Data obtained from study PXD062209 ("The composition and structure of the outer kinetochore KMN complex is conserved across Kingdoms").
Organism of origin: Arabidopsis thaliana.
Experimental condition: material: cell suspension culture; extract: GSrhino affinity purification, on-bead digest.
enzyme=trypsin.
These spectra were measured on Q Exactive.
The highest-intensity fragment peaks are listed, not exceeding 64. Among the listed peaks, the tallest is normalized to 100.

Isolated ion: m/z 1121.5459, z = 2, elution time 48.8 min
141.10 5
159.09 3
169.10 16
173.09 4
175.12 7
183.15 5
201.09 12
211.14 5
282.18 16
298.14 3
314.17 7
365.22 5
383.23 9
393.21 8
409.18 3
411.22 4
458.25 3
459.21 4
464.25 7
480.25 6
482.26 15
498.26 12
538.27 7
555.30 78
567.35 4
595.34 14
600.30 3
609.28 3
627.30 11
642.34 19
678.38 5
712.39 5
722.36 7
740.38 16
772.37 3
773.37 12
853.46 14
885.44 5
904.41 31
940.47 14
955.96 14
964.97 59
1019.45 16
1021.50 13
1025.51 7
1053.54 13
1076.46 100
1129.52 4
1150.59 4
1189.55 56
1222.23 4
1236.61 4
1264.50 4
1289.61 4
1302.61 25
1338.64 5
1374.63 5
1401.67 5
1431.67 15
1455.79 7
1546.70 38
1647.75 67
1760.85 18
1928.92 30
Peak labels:
1076.46	y_9
555.30	y_4
1647.75	y_14
964.97	y_17 2+
1189.55	y_10
1546.70	y_13
904.41	y_7
1928.92	y_17
642.34	y_5
1760.85	y_15
1019.45	y_8
282.18	int ALP
169.10	int PA
482.26	b_5
1431.67	y_12
940.47	b_9
955.96	y_17-H2O 2+
595.34	b_6
1021.50	y_18 2+
1053.54	b_10
201.09	b_2
773.37	y_6
498.26	int PALTD
627.30	int PALTDE
383.23	a_4
393.21	b_4-H2O
314.17	b_3
175.12	y_1
538.27	y_4-NH3
464.25	b_5-H2O
678.38	b_7-H2O
183.15	int LP-CO
211.14	int LP
141.10	int PA-CO
411.22	b_4
459.21	int LTDE
173.09	a_2
567.35	a_6
458.25	y_3
159.09	Imm-W
Proposed peptides:
1. EALPALTDELIGDMMSPPWR | 0.99
Modified residues: none
Share of listed intensity explained: 84%
Cleavages seen: 17 of 19
Measured neutral mass: 2241.077 Da
Order not fixed by the main ion series: E1-A2, P18-W19